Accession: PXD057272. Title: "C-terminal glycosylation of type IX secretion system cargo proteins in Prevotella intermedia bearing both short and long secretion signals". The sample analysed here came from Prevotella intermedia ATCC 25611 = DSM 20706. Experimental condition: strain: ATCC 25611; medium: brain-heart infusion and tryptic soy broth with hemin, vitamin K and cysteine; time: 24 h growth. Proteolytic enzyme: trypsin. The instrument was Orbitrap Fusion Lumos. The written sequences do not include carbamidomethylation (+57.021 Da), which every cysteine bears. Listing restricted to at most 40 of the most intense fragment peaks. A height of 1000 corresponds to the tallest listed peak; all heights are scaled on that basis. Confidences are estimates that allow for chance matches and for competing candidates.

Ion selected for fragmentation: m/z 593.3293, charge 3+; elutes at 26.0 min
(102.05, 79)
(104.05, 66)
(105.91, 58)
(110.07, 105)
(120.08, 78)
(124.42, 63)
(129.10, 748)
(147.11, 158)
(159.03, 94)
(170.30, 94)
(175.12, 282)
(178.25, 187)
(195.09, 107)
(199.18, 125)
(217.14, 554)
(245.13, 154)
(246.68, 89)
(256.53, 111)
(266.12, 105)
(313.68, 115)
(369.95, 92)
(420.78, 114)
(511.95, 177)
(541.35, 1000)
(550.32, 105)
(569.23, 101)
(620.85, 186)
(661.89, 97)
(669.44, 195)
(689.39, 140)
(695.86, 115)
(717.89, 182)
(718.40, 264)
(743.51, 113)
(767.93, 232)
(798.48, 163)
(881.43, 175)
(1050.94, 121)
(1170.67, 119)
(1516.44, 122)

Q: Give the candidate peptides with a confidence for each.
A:
* MLVGHAAGSGVEKPVAVR	secure, 99%

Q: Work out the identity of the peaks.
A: 541.35 y5; 217.14 a2; 175.12 y1; 718.40 y15^2+ iso1; 669.44 y6; 620.85 y13^2+; 717.89 y15^2+; 511.95 y16^3+; 881.43 b10; 798.48 y7; 245.13 b2; 689.39 y14^2+; 195.09 internal GH; 110.07 imm(H); 266.12 internal GHA; 102.05 imm(E); 104.05 imm(M)